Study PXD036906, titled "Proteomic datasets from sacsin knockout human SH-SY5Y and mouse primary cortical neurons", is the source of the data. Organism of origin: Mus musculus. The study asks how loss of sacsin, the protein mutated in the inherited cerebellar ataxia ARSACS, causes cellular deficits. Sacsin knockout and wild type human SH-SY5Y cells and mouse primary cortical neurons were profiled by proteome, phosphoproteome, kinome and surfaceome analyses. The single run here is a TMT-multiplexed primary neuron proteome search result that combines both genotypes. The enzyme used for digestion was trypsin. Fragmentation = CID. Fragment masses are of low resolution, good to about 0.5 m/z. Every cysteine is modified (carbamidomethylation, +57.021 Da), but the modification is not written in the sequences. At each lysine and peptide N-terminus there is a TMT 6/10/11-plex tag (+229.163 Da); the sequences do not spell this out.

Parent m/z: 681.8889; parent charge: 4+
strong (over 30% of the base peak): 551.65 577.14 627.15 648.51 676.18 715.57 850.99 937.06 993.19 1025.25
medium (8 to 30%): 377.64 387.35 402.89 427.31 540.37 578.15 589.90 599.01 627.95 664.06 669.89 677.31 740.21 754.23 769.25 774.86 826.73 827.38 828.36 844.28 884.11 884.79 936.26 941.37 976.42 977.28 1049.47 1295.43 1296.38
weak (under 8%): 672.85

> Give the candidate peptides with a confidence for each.
SLFVPALDKPETDLLSHLDR [99%]

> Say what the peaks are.
427.31: y7 2+, 551.65: y12 3+, 577.14: b3, 578.15: b3 13C, 589.90: y13 3+, 627.15: y5, 648.51: y11 2+, 676.18: b4, 677.31: b4 13C, 715.57: b9 2+, 740.21: y6, 774.86: b17 3+, 826.73: y12 2+, 828.36: b11 2+, 844.28: b6, 850.99: b19 3+, 884.11: y13 2+, 936.26: b13 2+, 941.37: y14 2+, 976.42: y15 2+, 993.19: b14 2+, 1025.25: y16 2+, 1049.47: b15 2+, 1295.43: y11, 1296.38: y11 13C